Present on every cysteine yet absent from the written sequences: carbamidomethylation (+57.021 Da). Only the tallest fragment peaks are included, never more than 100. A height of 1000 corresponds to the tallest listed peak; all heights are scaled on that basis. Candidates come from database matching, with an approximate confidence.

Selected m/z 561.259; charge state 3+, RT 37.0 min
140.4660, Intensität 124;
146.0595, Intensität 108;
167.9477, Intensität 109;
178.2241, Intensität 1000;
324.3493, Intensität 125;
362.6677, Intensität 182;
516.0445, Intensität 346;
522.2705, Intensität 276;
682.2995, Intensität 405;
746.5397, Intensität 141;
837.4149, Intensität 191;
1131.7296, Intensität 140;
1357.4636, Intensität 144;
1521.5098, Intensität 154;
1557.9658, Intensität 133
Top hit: KIDHDDIYCSYPR 0.90
Mods: only the fixed ones | Monoisotopic mass: 1680.7566 Da | Explained intensity: 29% | Cleavages seen: 4 of 12 | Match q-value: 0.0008 | Source protein: Splicing factor 3B subunit 3, putative (PBANKA_1449400, A0A509ASK5) | Organism: Plasmodium berghei | Order not fixed by the main ion series: K1-D6, S10-R13
Peak identities: y4 522.2705 | y5 682.2995 | b6²⁺ 362.6677 | b7 837.4149

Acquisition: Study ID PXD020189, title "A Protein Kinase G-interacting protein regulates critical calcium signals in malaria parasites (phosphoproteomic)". Species: Plasmodium berghei ANKA. Conditions of this sample: strain: ANKA. Digested with trypsin. Run on Orbitrap Fusion Lumos.